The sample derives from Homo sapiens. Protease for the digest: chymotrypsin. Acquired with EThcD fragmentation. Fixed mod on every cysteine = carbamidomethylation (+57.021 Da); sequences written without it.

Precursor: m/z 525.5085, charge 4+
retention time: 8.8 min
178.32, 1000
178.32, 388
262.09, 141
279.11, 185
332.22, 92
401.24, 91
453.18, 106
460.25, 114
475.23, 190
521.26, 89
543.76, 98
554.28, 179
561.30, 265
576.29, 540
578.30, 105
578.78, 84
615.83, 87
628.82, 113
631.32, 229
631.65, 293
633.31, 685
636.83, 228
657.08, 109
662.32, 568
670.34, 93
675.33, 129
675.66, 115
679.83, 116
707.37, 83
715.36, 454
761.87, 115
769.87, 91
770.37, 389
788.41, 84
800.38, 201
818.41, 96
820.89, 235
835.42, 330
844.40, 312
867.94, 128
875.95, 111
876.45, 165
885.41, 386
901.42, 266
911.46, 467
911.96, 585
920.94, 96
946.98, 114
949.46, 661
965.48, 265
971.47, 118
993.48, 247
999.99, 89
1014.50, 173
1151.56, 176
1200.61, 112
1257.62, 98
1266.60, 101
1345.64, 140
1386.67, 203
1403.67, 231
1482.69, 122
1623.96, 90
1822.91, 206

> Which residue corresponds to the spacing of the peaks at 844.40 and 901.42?
A residue mass of 57.02, that of glycine (G), matches the observed gap of 57.02.

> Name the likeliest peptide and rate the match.
  TCSVLHEGLHNHHTEKSL (very strong, 99%)

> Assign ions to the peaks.
262.09 -> b2 | 279.11 -> c2 | 332.22 -> z3+H | 460.25 -> z4 | 475.23 -> z8 2+ | 521.26 -> parent-NH3 4+ | 543.76 -> z9 2+ | 561.30 -> z5 | 576.29 -> c10 2+ | 578.30 -> c5 | 628.82 -> z11 2+ | 633.31 -> c11 2+ | 636.83 -> y11 2+ | 662.32 -> c17 3+ | 715.36 -> c6 | 761.87 -> z13 2+ | 769.87 -> y13 2+ | 770.37 -> c13 2+ | 818.41 -> z14 2+ | 820.89 -> c14 2+ | 835.42 -> z7 | 844.40 -> c7 | 867.94 -> z15 2+ | 875.95 -> y15 2+ | 876.45 -> y15 2+ isotope | 885.41 -> c15 2+ | 901.42 -> c8 | 911.46 -> z16 2+ | 911.96 -> z16 2+ isotope | 949.46 -> z8 | 965.48 -> y8 | 1014.50 -> c9 | 1151.56 -> c10 | 1200.61 -> z10+H | 1386.67 -> z12+H | 1822.91 -> z16+H